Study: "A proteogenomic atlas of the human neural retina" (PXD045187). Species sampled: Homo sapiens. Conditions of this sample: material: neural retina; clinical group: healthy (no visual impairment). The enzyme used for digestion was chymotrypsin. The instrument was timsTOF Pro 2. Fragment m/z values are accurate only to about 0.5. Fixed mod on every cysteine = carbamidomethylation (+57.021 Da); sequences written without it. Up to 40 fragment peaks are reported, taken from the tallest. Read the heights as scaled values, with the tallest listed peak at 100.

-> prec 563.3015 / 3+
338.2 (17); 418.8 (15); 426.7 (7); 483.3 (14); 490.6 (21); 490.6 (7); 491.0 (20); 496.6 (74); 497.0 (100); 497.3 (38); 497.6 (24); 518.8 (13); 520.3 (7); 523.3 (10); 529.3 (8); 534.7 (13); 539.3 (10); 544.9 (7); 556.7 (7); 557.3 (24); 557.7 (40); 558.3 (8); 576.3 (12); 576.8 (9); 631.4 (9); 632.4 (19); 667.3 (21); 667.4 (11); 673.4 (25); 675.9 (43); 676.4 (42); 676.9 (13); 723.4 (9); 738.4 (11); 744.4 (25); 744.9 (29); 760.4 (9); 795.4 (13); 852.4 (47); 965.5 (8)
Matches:
- SLHSIGKIGGAQNRSY (99%)
Modified residues: none | Chemical formula: C72H118N24O23 | Monoisotopic mass: 1686.8802 Da | Precursor mass error: +1.5 ppm | Explained intensity: 50% | Protein match: Macrophage migration inhibitory factor (MIF, P14174) | Residues: 61-76 | Protein's organism: Homo sapiens | Neutral mass: 1686.883 Da | Peptide ends: one end was not made by the enzyme
Peak annotations: 539.3 -> y4+; 667.3 -> y5+; 738.4 -> y6+; 795.4 -> y7+; 852.4 -> y8+; 426.7 -> y8++; 965.5 -> y9+; 483.3 -> y9++; 675.9 -> y13++; 744.4 -> y14++; 497.0 -> y14+++; 534.7 -> y15+++; 338.2 -> b3+; 723.4 -> b7+; 418.8 -> b8++; 520.3 -> b5-H2O+; 632.4 -> y12++ or b13++; 557.7 -> precursor-H2O+++